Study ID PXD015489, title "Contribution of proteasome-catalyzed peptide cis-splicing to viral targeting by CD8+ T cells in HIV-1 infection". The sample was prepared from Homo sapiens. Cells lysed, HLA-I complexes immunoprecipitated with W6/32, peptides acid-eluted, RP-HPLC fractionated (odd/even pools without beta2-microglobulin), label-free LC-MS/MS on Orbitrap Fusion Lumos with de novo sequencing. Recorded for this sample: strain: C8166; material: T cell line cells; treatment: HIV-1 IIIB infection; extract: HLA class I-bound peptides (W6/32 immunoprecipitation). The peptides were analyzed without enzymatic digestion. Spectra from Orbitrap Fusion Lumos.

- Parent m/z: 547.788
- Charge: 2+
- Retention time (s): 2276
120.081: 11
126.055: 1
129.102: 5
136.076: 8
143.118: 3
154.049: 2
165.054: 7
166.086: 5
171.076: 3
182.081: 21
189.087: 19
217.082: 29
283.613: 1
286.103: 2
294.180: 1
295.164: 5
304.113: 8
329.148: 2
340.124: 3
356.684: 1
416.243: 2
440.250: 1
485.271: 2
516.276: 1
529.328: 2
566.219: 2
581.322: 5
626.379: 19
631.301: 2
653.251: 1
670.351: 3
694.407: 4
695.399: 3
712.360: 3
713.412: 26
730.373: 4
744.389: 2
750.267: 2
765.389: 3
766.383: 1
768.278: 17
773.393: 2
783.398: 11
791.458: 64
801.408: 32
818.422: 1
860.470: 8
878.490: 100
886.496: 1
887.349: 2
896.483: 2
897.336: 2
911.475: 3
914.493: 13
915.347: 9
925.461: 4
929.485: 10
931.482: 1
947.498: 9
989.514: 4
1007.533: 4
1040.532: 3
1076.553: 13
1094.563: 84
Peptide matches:
1. SESPIRMKF, 0.99
Backbone bonds with an ion: 8 of 8; From protein: ATPase family AAA domain-containing protein 5 (ATAD5, Q96QE3); Protein's organism: Homo sapiens; Precursor neutral mass: 1093.561 Da; Order not shown by the fragments: none
Matched peaks: 120.081 imm F; 166.086 y1; 189.087 a2; 217.082 b2; 286.103 b3-H2O; 294.180 y2; 304.113 b3; 416.243 RMK internal; 529.328 IRMK internal; 581.322 y4; 626.379 PIRMK internal; 670.351 b6; 694.407 y5; 791.458 y6; 878.490 y7; 911.475 b8-H2O; 929.485 b8; 989.514 y8-H2O; 1007.533 y8; 1094.563 precursor